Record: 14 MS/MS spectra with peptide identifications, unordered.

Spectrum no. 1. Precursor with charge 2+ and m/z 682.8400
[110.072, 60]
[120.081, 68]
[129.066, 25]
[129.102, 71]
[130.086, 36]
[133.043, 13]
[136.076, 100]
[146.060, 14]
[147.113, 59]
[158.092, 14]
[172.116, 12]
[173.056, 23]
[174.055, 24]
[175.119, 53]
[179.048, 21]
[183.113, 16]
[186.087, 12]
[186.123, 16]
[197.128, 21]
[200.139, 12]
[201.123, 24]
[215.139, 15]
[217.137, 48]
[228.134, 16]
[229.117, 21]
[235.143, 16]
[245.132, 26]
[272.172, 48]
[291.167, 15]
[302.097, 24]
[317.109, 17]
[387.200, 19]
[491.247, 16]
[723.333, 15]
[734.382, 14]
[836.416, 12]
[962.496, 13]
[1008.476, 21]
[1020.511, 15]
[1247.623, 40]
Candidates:
#1 SDNVLLGM(+15.99)DGTVK [90%]
Molecular formula: C56H97N15O22S
Cleavages seen: 4 of 12
Source protein: non-specific serine/threonine protein kinase (LOC118281939, A0A2H1WZB5)
Matched peaks: y1-H2O (129.102) | y1-NH3 (130.086) | y1 (147.113) | b3 (317.109) | y7 (723.333) | y8 (836.416)

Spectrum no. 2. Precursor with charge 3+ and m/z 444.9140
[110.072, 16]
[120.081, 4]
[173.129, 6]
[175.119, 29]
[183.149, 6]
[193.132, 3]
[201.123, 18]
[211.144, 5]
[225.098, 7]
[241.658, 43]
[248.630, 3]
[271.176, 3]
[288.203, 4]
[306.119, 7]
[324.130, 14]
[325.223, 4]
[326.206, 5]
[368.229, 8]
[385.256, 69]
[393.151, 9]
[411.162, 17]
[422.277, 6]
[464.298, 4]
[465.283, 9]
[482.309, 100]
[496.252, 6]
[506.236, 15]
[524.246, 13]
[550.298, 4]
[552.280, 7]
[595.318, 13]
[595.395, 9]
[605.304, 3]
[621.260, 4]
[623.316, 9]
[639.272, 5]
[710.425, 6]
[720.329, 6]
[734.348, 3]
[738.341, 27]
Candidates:
#1 GEHSLVDLPPLR [99%]
Molecular formula: C59H97N17O18
Cleavages seen: 9 of 11
Source protein: UDP-glucose:glycoprotein glucosyltransferase (LOC118262403, A0A9R0CUB4)
Matched peaks: immonium H (110.072) | int. SL-CO (173.129) | y1 (175.119) | int. LP-CO (183.149) | y3++ (193.132) | int. SL (201.123) | int. LP (211.144) | int. HS (225.098) | y4++ (241.658) | y2-NH3 (271.176) | y2 (288.203) | b3-H2O (306.119) | b3 (324.130) | y3-NH3 (368.229) | y3 (385.256) | b4-H2O (393.151) | b4 (411.162) | y4-H2O (464.298) | y4-NH3 (465.283) | y4 (482.309) | a5 (496.252) | b5-H2O (506.236) | b5 (524.246) | a6 (595.318) | y5 (595.395) | b6-H2O (605.304) | b6 (623.316) | y6 (710.425) | b7-H2O (720.329) | b7 (738.341)

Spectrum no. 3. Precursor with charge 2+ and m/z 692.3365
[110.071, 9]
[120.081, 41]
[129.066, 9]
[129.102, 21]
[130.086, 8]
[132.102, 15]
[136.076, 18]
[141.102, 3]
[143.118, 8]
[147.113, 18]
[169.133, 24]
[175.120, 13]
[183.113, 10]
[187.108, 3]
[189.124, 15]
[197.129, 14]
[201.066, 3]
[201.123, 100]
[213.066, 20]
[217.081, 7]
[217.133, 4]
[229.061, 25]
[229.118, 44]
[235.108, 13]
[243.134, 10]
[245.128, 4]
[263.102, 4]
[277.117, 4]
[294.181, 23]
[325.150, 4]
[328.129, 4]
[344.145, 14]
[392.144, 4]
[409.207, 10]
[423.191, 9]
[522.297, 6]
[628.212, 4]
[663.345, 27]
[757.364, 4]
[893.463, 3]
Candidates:
#1 DLDFEIEIDFK [99%]
Molecular formula: C64H94N12O22
Cleavages seen: 7 of 10
Matched peaks: immonium F (120.081) | y1-H2O (129.102) | y1-NH3 (130.086) | y1 (147.113) | a2 (201.123) | b2 (229.118) | int. DF-CO (235.108) | int. EI (243.134) | int. DF (263.102) | int. FE (277.117) | y2 (294.181) | b3 (344.145) | int. DFE (392.144) | y3 (409.207) | y4 (522.297) | y7 (893.463)

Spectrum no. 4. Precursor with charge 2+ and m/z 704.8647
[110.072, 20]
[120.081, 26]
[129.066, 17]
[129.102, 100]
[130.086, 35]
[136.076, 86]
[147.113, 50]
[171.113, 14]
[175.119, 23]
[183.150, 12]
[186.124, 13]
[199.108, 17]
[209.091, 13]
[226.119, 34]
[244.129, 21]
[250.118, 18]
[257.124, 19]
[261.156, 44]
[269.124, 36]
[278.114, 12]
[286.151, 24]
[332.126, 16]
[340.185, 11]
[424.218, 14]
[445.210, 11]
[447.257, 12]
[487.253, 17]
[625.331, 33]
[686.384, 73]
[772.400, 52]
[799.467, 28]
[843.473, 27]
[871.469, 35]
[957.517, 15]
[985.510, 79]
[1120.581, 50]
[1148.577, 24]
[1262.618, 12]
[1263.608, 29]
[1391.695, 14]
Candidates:
#1 ERPIEFVNYNK [99%]
Molecular formula: C64H97N17O19
Cleavages seen: 7 of 10
Matched peaks: immonium F (120.081) | y1-H2O (129.102) | y1-NH3 (130.086) | immonium Y (136.076) | y1 (147.113) | y2-NH3 (244.129) | int. NY-CO (250.118) | y2 (261.156) | b2-NH3 (269.124) | int. NY (278.114) | b2 (286.151) | int. PIE (340.185) | y3 (424.218) | int. PIEF (487.253) | b5 (625.331) | b6 (772.400) | a7 (843.473) | b7 (871.469) | a8 (957.517) | b8 (985.510) | a9 (1120.581) | b9 (1148.577) | b10 (1262.618)

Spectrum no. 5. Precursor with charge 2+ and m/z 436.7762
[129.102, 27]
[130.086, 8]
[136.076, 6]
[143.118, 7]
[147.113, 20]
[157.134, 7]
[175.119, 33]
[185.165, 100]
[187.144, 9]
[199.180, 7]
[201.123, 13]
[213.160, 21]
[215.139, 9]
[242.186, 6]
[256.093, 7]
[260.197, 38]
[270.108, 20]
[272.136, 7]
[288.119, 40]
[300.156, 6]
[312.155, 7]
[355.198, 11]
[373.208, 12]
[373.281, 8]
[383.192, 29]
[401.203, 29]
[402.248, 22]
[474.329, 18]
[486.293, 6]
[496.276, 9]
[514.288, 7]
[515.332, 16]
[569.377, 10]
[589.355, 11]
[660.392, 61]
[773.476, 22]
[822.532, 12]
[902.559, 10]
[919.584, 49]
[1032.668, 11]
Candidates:
#1 VLADTILK [99%]
Molecular formula: C40H73N9O12
Cleavages seen: 7 of 7
Matched peaks: y1-H2O (129.102) | y1-NH3 (130.086) | y1 (147.113) | a2 (185.165) | int. TI-CO (187.144) | b2 (213.160) | int. TI (215.139) | y2-H2O (242.186) | y2 (260.197) | int. ADT-H2O (270.108) | int. ADT (288.119) | int. LAD (300.156) | y3 (373.281) | int. LADT (401.203) | y4 (474.329) | y5 (589.355) | y6 (660.392) | y7 (773.476)

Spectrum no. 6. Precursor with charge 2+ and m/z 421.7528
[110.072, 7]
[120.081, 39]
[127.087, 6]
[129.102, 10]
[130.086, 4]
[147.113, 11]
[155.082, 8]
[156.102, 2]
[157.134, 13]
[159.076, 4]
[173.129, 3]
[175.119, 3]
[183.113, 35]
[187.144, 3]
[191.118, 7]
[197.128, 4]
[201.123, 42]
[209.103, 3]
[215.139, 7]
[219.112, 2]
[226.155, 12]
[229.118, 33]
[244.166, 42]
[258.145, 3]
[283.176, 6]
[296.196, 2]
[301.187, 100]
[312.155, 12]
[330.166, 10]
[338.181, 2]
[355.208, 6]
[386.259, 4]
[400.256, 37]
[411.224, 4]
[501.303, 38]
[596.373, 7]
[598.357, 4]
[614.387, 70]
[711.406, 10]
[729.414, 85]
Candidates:
#1 LDLTVGPK [99%]
Molecular formula: C38H67N9O12
Cleavages seen: 7 of 7
Matched peaks: int. GP-CO (127.087) | y1-H2O (129.102) | y1-NH3 (130.086) | y1 (147.113) | int. GP (155.082) | int. LT-CO (187.144) | int. LT-H2O (197.128) | a2 (201.123) | int. LT (215.139) | y2-H2O (226.155) | b2 (229.118) | y2 (244.166) | int. TVG (258.145) | y3-H2O (283.176) | y3 (301.187) | int. DLT-H2O (312.155) | int. DLT (330.166) | y4 (400.256) | y5 (501.303) | y6-H2O (596.373) | y6 (614.387) | y7-H2O (711.406) | y7 (729.414)

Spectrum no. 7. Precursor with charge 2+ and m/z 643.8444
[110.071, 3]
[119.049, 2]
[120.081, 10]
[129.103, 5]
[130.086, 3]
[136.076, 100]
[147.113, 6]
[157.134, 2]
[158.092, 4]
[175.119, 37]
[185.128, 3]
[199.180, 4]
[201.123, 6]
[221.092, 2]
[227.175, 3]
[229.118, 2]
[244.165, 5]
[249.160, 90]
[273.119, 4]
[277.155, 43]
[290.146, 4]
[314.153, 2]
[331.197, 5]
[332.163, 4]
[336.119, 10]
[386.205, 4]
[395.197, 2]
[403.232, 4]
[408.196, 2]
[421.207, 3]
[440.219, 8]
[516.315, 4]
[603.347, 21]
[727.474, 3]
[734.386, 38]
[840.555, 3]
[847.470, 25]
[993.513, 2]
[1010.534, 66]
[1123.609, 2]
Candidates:
#1 YIYLMSLLDR [99%]
Molecular formula: C60H95N13O16S
Cleavages seen: 9 of 9
Matched peaks: immonium Y (136.076) | y1-NH3 (158.092) | y1 (175.119) | int. LL-CO (199.180) | int. SL (201.123) | int. LL (227.175) | int. LD (229.118) | a2 (249.160) | y2-NH3 (273.119) | b2 (277.155) | y2 (290.146) | int. LMS-H2O (314.153) | int. LMS (332.163) | y3-NH3 (386.205) | y3 (403.232) | int. YLM (408.196) | b3 (440.219) | y4 (516.315) | y5 (603.347) | y6 (734.386) | y7 (847.470) | y8-NH3 (993.513) | y8 (1010.534) | y9 (1123.609)

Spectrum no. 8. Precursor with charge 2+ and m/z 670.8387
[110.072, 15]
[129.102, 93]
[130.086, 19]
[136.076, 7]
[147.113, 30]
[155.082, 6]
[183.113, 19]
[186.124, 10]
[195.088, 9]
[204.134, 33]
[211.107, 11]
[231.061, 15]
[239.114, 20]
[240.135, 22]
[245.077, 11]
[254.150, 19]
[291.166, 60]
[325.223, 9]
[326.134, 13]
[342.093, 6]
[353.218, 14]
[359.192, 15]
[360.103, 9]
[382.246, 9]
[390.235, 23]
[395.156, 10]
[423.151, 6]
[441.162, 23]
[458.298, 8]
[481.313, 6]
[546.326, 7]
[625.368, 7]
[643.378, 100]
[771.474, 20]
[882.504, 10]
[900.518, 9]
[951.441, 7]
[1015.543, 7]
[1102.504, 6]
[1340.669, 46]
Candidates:
#1 (-17.03)-QVDDEKPGVVSGK [99%]
Molecular formula: C57H93N15O22
Cleavages seen: 10 of 12
Matched peaks: y1-H2O (129.102) | y1-NH3 (130.086) | y1 (147.113) | int. PG (155.082) | a2 (183.113) | y2-H2O (186.124) | y2 (204.134) | b2 (211.107) | int. DD (231.061) | int. DE (245.077) | int. PGV (254.150) | y3 (291.166) | b3 (326.134) | int. DDE-H2O (342.093) | int. PGVV (353.218) | int. DDE (360.103) | int. KPGV (382.246) | y4 (390.235) | b4-H2O (423.151) | b4 (441.162) | y6 (546.326) | y7-H2O (625.368) | y7 (643.378) | y8 (771.474) | y9-H2O (882.504) | y9 (900.518) | b9 (951.441) | y10 (1015.543) | precursor (1340.669)

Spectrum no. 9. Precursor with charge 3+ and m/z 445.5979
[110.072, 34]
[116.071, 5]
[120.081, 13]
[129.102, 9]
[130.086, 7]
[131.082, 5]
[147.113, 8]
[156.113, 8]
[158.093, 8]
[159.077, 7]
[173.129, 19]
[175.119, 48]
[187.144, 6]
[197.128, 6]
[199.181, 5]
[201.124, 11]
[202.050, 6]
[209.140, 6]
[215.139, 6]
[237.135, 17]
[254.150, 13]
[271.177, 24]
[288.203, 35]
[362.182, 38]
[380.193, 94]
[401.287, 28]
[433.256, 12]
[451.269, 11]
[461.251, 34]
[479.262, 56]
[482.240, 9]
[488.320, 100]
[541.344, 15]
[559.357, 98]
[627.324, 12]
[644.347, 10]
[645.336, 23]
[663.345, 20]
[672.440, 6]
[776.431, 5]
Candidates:
#1 ELHVPSIASILR [99%]
Molecular formula: C60H103N17O17
Cleavages seen: 8 of 11
Matched peaks: immonium H (110.072) | int. AS-CO (131.082) | y1-NH3 (158.093) | int. AS (159.077) | int. SI-CO (173.129) | y1 (175.119) | int. VP (197.128) | int. SI (201.124) | int. HV-CO (209.140) | a2 (215.139) | int. HV (237.135) | y2-NH3 (271.177) | y2 (288.203) | b3-H2O (362.182) | b3 (380.193) | y3 (401.287) | a4 (451.269) | b4-H2O (461.251) | b4 (479.262) | y4 (488.320) | y5-H2O (541.344) | y5 (559.357) | b6-H2O (645.336) | b6 (663.345) | y6 (672.440) | b7 (776.431)

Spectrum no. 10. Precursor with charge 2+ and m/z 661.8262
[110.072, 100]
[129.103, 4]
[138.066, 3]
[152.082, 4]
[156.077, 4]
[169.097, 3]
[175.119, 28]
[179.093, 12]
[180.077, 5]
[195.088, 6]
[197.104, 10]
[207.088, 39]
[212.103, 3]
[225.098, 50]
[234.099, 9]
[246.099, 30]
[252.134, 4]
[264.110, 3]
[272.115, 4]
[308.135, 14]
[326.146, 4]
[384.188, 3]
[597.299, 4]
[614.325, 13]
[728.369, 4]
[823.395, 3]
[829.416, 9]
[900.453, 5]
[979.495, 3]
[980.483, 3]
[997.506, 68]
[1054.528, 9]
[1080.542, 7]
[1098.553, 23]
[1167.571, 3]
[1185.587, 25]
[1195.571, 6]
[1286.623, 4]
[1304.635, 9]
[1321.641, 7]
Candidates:
#1 HSTPATNPNIDR [99%]
Molecular formula: C54H87N19O20
Cleavages seen: 8 of 11
Matched peaks: immonium H (110.072) | int. PA (169.097) | y1 (175.119) | a2 (197.104) | b2-H2O (207.088) | int. NP (212.103) | b2 (225.098) | b3-H2O (308.135) | b3 (326.146) | int. PATN (384.188) | y5-NH3 (597.299) | y5 (614.325) | y6 (728.369) | y7 (829.416) | y8 (900.453) | y9-H2O (979.495) | y9-NH3 (980.483) | y9 (997.506) | y10-H2O (1080.542) | y10 (1098.553) | y11-H2O (1167.571) | y11 (1185.587)

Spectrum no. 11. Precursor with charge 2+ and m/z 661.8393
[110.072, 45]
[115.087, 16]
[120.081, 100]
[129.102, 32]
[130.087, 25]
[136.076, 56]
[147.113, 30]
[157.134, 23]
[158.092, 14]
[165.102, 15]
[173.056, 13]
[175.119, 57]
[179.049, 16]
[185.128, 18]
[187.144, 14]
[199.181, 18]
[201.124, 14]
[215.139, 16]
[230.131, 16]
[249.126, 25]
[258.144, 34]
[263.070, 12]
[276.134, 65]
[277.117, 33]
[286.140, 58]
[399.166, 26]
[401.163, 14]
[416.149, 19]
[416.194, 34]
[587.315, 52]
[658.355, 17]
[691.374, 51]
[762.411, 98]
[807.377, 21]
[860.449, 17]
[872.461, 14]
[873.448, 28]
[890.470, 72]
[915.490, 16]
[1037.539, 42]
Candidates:
#1 DGLFQASQTVTR [99%]
Molecular formula: C56H91N17O20
Cleavages seen: 6 of 11
Matched peaks: immonium F (120.081) | y1-NH3 (158.092) | b2 (173.056) | y1 (175.119) | int. TV (201.124) | a3 (258.144) | int. FQ (276.134) | b3 (286.140) | y5-NH3 (587.315) | y6 (691.374) | y7 (762.411) | y8-H2O (872.461) | y8-NH3 (873.448) | y8 (890.470) | y9 (1037.539)

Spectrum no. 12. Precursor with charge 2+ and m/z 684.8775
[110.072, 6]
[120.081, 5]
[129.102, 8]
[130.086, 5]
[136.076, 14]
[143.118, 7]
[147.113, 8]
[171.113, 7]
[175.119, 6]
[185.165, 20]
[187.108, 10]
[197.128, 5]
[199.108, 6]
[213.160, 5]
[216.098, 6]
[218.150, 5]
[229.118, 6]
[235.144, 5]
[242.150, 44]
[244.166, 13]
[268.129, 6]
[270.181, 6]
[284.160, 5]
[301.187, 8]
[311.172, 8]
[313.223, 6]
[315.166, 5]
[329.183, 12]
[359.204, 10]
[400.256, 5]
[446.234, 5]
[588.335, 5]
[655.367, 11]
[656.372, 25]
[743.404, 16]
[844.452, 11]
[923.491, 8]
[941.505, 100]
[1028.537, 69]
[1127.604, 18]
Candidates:
#1 AGIVSPTSPLSPSR [99%]
Molecular formula: C59H101N17O20
Cleavages seen: 9 of 13
Matched peaks: int. GI-CO (143.118) | int. GI (171.113) | y1 (175.119) | int. IV-CO (185.165) | int. VS (187.108) | int. PT (199.108) | int. IV (213.160) | b3 (242.150) | int. GIV (270.181) | int. VSP (284.160) | y3 (359.204) | y4 (446.234) | y6 (656.372) | y7 (743.404) | y8 (844.452) | y9-H2O (923.491) | y9 (941.505) | y10 (1028.537) | y11 (1127.604)

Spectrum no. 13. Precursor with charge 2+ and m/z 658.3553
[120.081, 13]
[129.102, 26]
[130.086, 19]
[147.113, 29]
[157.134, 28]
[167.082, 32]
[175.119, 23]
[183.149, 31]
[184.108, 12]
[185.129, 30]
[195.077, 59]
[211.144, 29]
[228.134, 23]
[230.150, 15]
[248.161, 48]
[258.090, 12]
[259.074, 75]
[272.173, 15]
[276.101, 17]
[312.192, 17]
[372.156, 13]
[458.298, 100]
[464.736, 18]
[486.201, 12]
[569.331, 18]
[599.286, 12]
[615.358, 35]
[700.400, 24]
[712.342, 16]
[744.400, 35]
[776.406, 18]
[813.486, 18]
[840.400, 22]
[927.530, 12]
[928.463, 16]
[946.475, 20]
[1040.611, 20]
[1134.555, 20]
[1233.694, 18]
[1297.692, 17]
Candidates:
#1 QM(+15.99)LNLNQPLTK [99%]
Molecular formula: C56H98N16O18S
Cleavages seen: 7 of 10
Source protein: Protein sly1 homolog (LOC118282112, A0A2H1W8W1)
Matched peaks: y1-H2O (129.102) | y1-NH3 (130.086) | y1 (147.113) | int. PL-CO (183.149) | int. PL (211.144) | int. LN (228.134) | y2-H2O (230.150) | y2 (248.161) | b2-H2O (258.090) | b2-NH3 (259.074) | b2 (276.101) | int. PLT (312.192) | b3-NH3 (372.156) | y4 (458.298) | b4-NH3 (486.201) | y5-NH3 (569.331) | b5-NH3 (599.286) | y6 (700.400) | b6-H2O (712.342) | y7 (813.486) | b7-H2O (840.400) | y8 (927.530) | y9 (1040.611)

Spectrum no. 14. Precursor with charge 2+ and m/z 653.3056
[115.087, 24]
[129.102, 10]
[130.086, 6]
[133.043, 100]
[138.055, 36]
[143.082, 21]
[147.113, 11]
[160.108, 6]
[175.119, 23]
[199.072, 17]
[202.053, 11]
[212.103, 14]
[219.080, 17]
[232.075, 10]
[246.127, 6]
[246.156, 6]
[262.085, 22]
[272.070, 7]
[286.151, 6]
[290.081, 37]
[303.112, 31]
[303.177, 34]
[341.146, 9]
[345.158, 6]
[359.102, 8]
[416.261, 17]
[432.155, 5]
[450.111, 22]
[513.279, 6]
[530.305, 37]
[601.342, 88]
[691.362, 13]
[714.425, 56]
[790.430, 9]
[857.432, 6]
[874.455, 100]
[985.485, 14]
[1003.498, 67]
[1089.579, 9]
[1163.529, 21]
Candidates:
#1 AAC(+57.02)EC(+57.02)LANLGAR [99%]
Molecular formula: C51H88N18O18S2
Cleavages seen: 10 of 11
Matched peaks: a2 (115.087) | immonium C(cam) (133.043) | b2 (143.082) | y1 (175.119) | int. AC(+57.02) (232.075) | y2 (246.156) | int. C(+57.02)E-CO (262.085) | int. C(+57.02)E-H2O (272.070) | y3-NH3 (286.151) | int. C(+57.02)E (290.081) | b3 (303.112) | y3 (303.177) | int. C(+57.02)LA (345.158) | y4 (416.261) | b4 (432.155) | int. C(+57.02)EC(+57.02) (450.111) | y5-NH3 (513.279) | y5 (530.305) | y6 (601.342) | y7 (714.425) | y8-NH3 (857.432) | y8 (874.455) | y9-H2O (985.485) | y9 (1003.498) | y10 (1163.529)

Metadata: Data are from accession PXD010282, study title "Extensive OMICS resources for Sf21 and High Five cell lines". Species in the dataset: Spodoptera frugiperda and Trichoplusia ni. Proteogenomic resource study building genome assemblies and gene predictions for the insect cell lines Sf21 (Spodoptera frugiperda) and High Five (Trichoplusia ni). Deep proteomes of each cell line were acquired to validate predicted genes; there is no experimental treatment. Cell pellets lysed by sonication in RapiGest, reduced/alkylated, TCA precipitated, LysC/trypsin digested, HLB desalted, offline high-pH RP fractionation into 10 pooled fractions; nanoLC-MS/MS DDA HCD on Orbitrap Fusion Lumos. Digestion: trypsin. Where isotope peaks gave a fragment's charge, it was converted to its singly charged m/z.